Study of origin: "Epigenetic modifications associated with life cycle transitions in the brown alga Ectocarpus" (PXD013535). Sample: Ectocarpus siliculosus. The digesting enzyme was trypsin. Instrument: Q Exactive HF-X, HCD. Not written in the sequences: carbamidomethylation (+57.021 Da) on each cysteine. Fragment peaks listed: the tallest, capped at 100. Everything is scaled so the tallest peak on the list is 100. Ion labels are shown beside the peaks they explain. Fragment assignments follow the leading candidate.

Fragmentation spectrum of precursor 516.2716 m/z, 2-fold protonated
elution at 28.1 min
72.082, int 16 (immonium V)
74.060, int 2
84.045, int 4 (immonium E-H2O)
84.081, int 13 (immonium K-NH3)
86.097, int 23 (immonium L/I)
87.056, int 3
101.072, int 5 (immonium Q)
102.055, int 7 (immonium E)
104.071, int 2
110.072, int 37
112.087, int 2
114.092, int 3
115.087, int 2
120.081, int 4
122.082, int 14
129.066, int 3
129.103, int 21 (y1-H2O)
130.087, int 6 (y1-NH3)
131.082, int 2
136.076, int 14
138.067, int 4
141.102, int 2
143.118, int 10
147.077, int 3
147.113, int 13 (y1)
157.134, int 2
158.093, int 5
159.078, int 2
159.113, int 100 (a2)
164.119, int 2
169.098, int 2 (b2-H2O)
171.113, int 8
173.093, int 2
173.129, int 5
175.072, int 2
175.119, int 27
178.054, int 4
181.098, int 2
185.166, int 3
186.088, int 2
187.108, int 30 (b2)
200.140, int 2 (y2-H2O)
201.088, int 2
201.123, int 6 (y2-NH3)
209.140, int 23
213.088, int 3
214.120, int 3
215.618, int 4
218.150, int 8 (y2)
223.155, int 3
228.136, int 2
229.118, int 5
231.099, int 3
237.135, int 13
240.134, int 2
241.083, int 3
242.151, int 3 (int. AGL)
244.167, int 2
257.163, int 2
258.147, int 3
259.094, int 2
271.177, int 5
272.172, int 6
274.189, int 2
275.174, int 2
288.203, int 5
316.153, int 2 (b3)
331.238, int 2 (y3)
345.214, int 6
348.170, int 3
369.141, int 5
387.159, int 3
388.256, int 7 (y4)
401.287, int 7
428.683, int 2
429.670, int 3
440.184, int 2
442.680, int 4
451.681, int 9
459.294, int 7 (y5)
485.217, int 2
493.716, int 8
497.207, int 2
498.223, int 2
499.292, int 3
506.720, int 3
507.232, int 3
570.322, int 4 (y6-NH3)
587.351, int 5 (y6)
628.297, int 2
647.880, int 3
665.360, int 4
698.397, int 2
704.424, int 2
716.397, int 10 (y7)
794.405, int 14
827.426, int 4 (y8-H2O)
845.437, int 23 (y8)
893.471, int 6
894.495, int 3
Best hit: SVEEQAGLAK - 99%
Modified residues: none; Mass error: -0.8 ppm; Share of listed intensity explained: 47%; Cleavages seen: 8 of 9; Species: Ectocarpus siliculosus; Measured neutral mass: 1030.529 Da